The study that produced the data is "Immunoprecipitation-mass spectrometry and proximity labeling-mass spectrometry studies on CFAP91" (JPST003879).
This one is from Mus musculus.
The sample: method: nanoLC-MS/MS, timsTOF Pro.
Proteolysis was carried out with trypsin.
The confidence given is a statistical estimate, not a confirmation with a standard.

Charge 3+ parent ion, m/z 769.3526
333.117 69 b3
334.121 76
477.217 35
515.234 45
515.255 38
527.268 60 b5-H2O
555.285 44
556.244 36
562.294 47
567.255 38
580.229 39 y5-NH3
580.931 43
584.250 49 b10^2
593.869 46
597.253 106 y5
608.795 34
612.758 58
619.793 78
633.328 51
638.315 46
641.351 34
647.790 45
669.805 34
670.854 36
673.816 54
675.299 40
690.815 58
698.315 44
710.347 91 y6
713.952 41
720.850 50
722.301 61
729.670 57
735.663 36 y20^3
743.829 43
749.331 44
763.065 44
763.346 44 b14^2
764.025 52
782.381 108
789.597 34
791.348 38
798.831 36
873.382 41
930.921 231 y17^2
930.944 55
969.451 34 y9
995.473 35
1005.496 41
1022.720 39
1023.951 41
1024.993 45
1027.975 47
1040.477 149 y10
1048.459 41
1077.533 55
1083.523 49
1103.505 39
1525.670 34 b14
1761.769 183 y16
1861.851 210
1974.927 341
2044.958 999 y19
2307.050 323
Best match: TC(cam)AIVC(cam)H(cam)PNGVAGMALSYDGR
Match confidence: 70%